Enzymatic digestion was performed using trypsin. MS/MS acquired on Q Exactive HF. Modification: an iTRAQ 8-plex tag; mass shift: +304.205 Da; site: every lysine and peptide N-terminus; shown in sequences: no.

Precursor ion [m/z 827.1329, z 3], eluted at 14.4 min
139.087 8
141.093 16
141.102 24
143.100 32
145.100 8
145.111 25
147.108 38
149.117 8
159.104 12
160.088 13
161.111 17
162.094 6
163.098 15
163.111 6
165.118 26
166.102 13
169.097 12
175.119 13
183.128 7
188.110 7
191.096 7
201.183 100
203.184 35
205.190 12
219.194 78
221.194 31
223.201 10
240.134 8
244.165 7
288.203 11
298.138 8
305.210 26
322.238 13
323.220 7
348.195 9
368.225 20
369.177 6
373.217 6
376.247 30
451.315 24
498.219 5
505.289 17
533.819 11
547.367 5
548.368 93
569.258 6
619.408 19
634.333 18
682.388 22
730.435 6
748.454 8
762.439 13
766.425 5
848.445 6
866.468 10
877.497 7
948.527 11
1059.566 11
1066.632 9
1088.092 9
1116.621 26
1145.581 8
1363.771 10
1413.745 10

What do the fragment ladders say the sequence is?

The neutral mass is 2478.377 Da for the 3+ precursor at m/z 827.1329.

We read the y series from the C-terminus, starting from water plus a proton (19.018):
y1 451.315: +432.297 = K(+304.21)
y2 548.368: +97.053 = P
y3 619.408: +71.040 = A
y4 748.454: +129.046 = E
y5 877.497: +129.043 = E
y6 948.527: +71.030 = A
y8 1116.621: +168.094 = a gap consistent with A + P
y 1413.745: +297.124 = a gap, not read here
MH+ minus the last y ion: 1065.64 = a gap, not read here

b series read N-terminus first; origin at a proton (1.007):
b1 376.247: +375.240 = A with the terminal +304.21
b2 505.289: +129.042 = E
b3 634.333: +129.044 = E
b4 1066.632: +432.299 = K(+304.21)
b 1363.771: +297.139 = a gap, not read here

Reading, N- to C-terminus: AEEK[297.139][168.094]AEEAPK (unresolved stretches are given as masses).

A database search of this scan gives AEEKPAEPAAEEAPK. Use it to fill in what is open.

The gap of 297.139 is PAE, calculated 297.132.
The gap of 168.094 is PA, calculated 168.090.
Total: 2478.373 Da calculated, 2478.377 Da from the precursor.

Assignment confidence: 99%
Ions assigned: y2 = 548.368, b1 = 376.247, y8 = 1116.621, intact tag = 305.210, y1 = 451.315, b7++ = 682.388, y3 = 619.408, b3 = 634.333, b2 = 505.289, y6 = 948.527, b4++ = 533.819, b7 = 1363.771, b11++ = 866.468, y11 = 1413.745, b4 = 1066.632, y4 = 748.454, internal PAE = 298.138, internal PAA = 240.134, y5 = 877.497, internal AEPA = 369.177, y4-H2O = 730.435, internal PAAEEA = 569.258, internal PAAEE = 498.219, b9++ = 766.425